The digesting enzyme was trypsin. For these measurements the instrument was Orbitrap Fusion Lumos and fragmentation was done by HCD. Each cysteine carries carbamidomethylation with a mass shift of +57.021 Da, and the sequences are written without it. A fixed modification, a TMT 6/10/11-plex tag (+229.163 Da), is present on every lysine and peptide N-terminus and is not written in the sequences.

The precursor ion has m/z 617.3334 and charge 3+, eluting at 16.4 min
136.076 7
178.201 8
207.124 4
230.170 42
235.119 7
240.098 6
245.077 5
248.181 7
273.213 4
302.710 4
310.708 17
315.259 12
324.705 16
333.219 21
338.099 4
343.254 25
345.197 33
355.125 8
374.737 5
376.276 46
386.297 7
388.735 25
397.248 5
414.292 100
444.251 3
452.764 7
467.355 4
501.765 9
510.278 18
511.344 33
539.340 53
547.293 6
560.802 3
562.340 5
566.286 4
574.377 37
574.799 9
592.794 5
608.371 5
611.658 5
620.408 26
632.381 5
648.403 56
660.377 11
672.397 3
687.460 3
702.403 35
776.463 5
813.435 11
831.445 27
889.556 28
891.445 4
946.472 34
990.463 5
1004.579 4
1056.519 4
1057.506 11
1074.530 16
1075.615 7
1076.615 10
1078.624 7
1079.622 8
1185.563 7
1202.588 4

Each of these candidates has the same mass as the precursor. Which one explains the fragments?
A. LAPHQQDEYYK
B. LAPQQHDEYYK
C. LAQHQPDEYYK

Choice A (LAPHQQDEYYK). b and y ions matched to peaks: 17 for A, 11 for B and 10 for C.

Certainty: 0.99
Fragment matches: 136.076 -> Y immonium; 207.124 -> int. PH-CO; 230.170 -> intact tag; 235.119 -> int. PH; 245.077 -> int. DE; 315.259 -> a1+; 324.705 -> b4++; 343.254 -> b1+; 376.276 -> y1+; 386.297 -> a2+; 388.735 -> b5++; 414.292 -> b2+; 444.251 -> b6-NH3++; 452.764 -> b6++; 501.765 -> b7-NH3++; 510.278 -> b7++; 511.344 -> b3+; 539.340 -> y2+; 566.286 -> b8-NH3++; 574.799 -> b8++; 592.794 -> y7-H2O++; 611.658 -> p-NH3+++; 620.408 -> a4+; 648.403 -> b4+; 702.403 -> y3+; 776.463 -> b5+; 813.435 -> y4-H2O+; 831.445 -> y4+; 946.472 -> y5+; 1056.519 -> y6-H2O+; 1057.506 -> y6-NH3+; 1074.530 -> y6+; 1185.563 -> y7-NH3+; 1202.588 -> y7+